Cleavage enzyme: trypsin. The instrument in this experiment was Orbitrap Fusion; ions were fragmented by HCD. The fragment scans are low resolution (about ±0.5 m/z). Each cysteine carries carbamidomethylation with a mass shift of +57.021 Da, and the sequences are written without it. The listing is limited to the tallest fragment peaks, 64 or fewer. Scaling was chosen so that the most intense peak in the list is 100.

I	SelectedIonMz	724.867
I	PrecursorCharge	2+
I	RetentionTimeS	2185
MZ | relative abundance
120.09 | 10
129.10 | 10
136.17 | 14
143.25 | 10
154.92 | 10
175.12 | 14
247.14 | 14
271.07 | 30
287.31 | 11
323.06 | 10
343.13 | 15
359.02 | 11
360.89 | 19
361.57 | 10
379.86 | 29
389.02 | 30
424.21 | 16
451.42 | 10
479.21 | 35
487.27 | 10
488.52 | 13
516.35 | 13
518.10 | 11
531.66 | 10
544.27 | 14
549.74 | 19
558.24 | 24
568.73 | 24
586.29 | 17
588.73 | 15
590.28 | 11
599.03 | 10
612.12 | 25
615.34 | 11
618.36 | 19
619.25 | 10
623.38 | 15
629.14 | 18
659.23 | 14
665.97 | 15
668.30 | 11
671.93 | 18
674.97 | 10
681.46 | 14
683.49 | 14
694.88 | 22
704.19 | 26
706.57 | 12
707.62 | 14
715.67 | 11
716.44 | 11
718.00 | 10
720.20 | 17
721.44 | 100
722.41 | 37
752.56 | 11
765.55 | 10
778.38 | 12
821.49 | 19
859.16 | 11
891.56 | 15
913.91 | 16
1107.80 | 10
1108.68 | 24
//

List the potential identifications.
(carb)-AVGATDAVPGHGPTR (85%)

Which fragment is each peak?
175.12 [y1+], 721.44 [y7+], 891.56 [y9+], 618.36 [y13++], 271.07 [b3+], 558.24 [b6+], 629.14 [b7+], 722.41 [y7+ isotope]

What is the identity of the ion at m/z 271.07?
The annotation at m/z 271.07 is b3+, which stands for the first 3 residues (AVG), charge 1+.